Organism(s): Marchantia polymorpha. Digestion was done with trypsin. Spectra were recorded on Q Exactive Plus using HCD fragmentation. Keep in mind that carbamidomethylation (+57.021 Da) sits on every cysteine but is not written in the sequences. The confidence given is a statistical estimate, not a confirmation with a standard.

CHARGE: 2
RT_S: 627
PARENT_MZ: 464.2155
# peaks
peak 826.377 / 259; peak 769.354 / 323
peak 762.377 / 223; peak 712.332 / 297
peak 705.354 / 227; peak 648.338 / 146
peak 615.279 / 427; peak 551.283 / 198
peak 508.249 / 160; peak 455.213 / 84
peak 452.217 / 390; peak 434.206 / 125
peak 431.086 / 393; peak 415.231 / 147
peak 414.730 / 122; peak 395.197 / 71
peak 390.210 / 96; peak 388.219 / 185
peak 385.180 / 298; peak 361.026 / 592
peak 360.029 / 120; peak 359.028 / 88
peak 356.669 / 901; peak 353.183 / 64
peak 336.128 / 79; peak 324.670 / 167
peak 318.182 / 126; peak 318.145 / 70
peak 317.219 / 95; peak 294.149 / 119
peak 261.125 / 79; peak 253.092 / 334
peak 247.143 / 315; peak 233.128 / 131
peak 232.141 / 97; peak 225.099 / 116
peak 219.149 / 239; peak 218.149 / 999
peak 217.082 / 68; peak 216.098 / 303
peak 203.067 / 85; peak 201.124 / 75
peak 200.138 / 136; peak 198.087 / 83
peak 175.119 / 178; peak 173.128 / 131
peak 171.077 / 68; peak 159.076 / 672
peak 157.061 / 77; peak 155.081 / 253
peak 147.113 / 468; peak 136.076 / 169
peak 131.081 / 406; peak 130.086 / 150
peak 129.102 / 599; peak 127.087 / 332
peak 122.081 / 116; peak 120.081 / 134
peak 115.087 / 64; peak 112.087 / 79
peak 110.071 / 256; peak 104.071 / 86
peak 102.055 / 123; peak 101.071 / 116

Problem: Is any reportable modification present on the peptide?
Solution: Yes, it carries oxidation on M8.

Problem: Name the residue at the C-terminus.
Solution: Lysine (K).

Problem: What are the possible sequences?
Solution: TGGPYGTM(ox)K (near certain)

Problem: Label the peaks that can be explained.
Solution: 129.102 (y1-18); 130.086 (y1-17); 131.081 (a2); 136.076 (imm Y); 147.113 (y1); 159.076 (b2); 198.087 (b3-18); 216.098 (b3); 294.149 (y2); 318.145 (internal GPY); 324.670 (y6-64(2+)); 353.183 (y7-64(2+)); 356.669 (y6(2+)); 385.180 (y7(2+)); 388.219 (y4-64); 395.197 (y3); 434.206 (y4-18); 452.217 (y4); 455.213 (parent-18(2+)); 551.283 (y5-64); 615.279 (y5); 648.338 (y6-64); 705.354 (y7-64); 712.332 (y6); 762.377 (y8-64); 769.354 (y7); 826.377 (y8)

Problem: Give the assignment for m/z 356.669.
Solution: m/z 356.669 is y6(2+): the last 6 residues (PYGTMK), charge 2+.

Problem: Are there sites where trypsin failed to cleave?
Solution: Missed sites: 0.

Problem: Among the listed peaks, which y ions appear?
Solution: y1, y2, y3, y4, y5, y6, y7 and y8.

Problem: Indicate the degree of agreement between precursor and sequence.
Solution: Since the calculated m/z is 464.2157, the error works out to -0.3 ppm.